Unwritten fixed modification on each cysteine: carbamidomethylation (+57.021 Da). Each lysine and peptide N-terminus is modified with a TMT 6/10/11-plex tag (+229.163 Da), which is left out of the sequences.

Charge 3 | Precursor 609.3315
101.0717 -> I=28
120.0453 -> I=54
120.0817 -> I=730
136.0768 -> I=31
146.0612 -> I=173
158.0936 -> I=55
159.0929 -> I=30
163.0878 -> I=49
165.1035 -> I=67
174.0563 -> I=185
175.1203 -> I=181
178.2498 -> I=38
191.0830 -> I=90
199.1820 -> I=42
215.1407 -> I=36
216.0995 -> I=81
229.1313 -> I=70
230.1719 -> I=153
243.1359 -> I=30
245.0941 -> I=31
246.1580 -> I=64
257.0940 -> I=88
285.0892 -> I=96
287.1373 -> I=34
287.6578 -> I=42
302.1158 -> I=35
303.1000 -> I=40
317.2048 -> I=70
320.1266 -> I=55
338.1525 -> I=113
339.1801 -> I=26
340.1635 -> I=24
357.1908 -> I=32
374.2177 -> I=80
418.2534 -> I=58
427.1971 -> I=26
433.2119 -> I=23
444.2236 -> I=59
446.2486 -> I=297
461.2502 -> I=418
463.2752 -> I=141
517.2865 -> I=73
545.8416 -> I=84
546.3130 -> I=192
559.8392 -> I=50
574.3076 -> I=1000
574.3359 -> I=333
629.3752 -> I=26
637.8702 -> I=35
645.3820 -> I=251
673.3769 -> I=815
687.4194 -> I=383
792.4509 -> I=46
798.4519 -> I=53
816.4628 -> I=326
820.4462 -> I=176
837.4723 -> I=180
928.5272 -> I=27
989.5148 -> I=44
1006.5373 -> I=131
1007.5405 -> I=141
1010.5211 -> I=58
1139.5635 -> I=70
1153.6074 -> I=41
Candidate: SEQVFW[Trp->Kynurenin]ELISQAR
Estimated probability: 90%
Next best: nothing close
Modified residues: oxidation to kynurenine on W6; Chemical formula: C79[13C]4H129N20[15N]O25; Error: +8.4 ppm; Backbone bonds with an ion: 12 of 12; Protein match: Negative regulator of genetic competence (Dhaf_4102, B8FTL9); Position in protein: 37-49; Organism: Desulfitobacterium hafniense; Neutral mass: 1824.973 Da; Order not shown by the fragments: none
Ions assigned:
| m/z | ion |
|---|---|
| 101.0717 | imm(Q) |
| 120.0817 | imm(F) |
| 158.0936 | y_1-NH3 |
| 159.0929 | imm(W) |
| 175.1203 | y_1 |
| 215.1407 | int. EL-CO |
| 216.0995 | int. SQ |
| 229.1313 | y_2-NH3 |
| 230.1719 | whole tag |
| 243.1359 | int. EL |
| 246.1580 | y_2 |
| 287.1373 | int. SQA |
| 302.1158 | int. W[Trp->Kynurenin]E-H2O |
| 317.2048 | b_1 |
| 320.1266 | int. W[Trp->Kynurenin]E |
| 338.1525 | int. FW[Trp->Kynurenin] |
| 357.1908 | y_3-NH3 |
| 374.2177 | y_3 |
| 418.2534 | a_2 |
| 433.2119 | int. W[Trp->Kynurenin]EL |
| 444.2236 | y_4-NH3 |
| 446.2486 | b_2 |
| 461.2502 | y_4 |
| 546.3130 | a_3 |
| 574.3076 | b_3 |
| 574.3359 | y_5 |
| 645.3820 | a_4 |
| 673.3769 | b_4 |
| 687.4194 | y_6 |
| 792.4509 | a_5 |
| 798.4519 | y_7-H2O |
| 816.4628 | y_7 |
| 820.4462 | b_5 |
| 989.5148 | y_8-NH3 |
| 1006.5373 | y_8 |
| 1007.5405 | y_8 M+1 |
| 1010.5211 | b_6 |
| 1139.5635 | b_7 |
| 1153.6074 | y_9 |

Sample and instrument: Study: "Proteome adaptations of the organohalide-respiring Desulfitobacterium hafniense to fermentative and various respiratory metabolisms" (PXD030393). The sample was obtained from Desulfitobacterium hafniense DCB-2. The sample: strain: DCB-2; material: cells; extract: OFF-Gel peptide fraction; fraction: 02. The enzyme used for digestion was trypsin. Precursors were fragmented using HCD; instrument: Orbitrap Fusion Lumos.